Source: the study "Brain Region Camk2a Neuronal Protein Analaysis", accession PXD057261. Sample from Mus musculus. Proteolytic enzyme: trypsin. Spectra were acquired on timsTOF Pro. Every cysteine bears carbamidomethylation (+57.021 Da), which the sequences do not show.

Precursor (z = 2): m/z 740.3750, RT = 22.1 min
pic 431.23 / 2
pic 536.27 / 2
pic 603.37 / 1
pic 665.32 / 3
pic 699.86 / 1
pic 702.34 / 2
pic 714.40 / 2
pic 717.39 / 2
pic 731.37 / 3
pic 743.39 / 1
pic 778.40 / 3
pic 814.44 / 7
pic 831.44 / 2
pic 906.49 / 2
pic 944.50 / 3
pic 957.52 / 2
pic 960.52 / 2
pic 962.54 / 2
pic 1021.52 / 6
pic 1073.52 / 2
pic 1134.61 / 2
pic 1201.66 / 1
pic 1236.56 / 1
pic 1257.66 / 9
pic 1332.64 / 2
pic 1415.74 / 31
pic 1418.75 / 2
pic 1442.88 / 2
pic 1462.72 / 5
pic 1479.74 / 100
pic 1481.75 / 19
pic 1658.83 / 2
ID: [Gln->pyro-Glu]-QAYIDKLEELM[Oxidation]K (confidence 0.90)
Modified residues: cyclisation to pyroglutamate on the N-terminus and oxidation on M11
Formula: C66H106N14O22S
Monoisotopic mass: 1478.7327 Da
Matched intensity: 57%
Bond coverage: 7 of 11
Protein: Heat shock protein 105 kDa (Hsph1, Q61699)
Protein positions: 687-698
Stretches of unproven order: Q1-Y3, L10-K12
Assigned peaks:
536.27 y4
665.32 y5
702.34 b6
714.40 y6-64
731.37 parent-18^2
778.40 y6
906.49 y7
957.52 y8-64
1021.52 y8
1073.52 b9
1134.61 y9
1479.74 parent